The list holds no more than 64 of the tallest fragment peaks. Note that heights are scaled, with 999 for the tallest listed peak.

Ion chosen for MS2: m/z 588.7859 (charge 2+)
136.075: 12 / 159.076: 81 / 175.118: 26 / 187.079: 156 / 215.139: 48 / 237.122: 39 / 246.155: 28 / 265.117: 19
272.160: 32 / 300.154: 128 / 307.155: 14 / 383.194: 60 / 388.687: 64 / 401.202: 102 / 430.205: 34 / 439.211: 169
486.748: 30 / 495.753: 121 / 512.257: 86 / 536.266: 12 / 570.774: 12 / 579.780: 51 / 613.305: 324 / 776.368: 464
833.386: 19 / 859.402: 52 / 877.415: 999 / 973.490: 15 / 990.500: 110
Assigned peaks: 175.118 = y1, 246.155 = y2, 512.257 = y4, 613.305 = y5, 307.155 = y5^2+, 776.368 = y6, 388.687 = y6^2+, 877.415 = y7, 439.211 = y7^2+, 990.500 = y8, 495.753 = y8^2+, 300.154 = b3, 401.202 = b4, 859.402 = y7-H2O, 430.205 = y7-H2O^2+, 486.748 = y8-H2O^2+, 383.194 = b4-H2O, 159.076 = a2, 272.160 = a3, 579.780 = precursor-H2O^2+, 215.139 = internal IT, 237.122 = internal TY-CO, 265.117 = internal TY, 136.075 = imm. Y
Possible identities:
  DAITYTEHAR (almost certain, 99%)
Mods: none; Molecular formula: C50H77N15O18; Explained intensity: 94%; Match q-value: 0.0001; Measured neutral mass: 1175.557 Da; Stretches of unproven order: D1-A2, E7-H8

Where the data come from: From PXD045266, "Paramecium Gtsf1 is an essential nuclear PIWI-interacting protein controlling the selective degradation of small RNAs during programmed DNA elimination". The sample analysed here came from Paramecium triaurelia. Sample details: strain: 51; material: whole cells; time: about 1.5 h before onset of autogamy; extract: anti-FLAG immunoprecipitation. Cleaved with trypsin. Spectra were acquired on LTQ Orbitrap Elite.